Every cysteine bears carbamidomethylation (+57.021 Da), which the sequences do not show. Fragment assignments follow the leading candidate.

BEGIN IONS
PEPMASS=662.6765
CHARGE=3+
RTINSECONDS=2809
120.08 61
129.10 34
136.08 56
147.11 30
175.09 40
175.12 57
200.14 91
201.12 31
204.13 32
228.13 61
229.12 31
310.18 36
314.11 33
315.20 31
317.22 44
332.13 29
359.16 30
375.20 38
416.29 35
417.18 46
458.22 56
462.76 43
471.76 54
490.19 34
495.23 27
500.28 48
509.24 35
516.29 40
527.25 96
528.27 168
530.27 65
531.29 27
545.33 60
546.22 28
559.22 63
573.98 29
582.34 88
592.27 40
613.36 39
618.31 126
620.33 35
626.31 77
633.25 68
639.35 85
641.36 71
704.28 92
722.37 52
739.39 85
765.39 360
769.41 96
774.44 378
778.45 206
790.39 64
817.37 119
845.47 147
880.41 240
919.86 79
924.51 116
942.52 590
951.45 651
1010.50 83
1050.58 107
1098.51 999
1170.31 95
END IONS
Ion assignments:
| m/z | ion |
|---|---|
| 147.11 | y1 +K |
| 204.13 | y2 +G |
| 317.22 | y3 +L |
| 416.29 | y4 +V |
| 545.33 | y5 +E |
| 774.44 | y7 +TQ |
| 845.47 | y8 +A |
| 942.52 | y9 +P |
| 471.76 | y9 2+ |
| 490.19 | b4 |
| 704.28 | b6 +VD |
| 817.37 | b7 +I |
| 129.10 | y1-H2O |
| 924.51 | y9-H2O |
| 462.76 | y9-H2O 2+ |
| 359.16 | int TQE |
| 417.18 | int W[+15.9949]VD |
| 458.22 | int TQEV |
| 527.25 | int PATQE |
| 546.22 | int EW[+15.9949]VD |
| 626.31 | int PATQEV |
Candidate: ASEW[+15.9949]VDIINPATQEVLGK (likely)

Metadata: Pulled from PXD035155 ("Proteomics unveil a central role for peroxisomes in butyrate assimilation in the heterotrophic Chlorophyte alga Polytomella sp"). Sample from Polytomella sp. SAG 198.80. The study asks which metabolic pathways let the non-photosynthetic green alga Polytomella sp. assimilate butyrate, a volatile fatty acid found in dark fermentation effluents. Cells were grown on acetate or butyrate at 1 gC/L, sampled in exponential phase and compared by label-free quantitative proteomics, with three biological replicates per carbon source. Conditions of this sample: strain: SAG 198.80; material: cells; medium: HBP medium with butyrate (1 gC/L); time: exponential growth phase. enzyme=trypsin. The mass spectrometer used for acquisition was Q Exactive HF.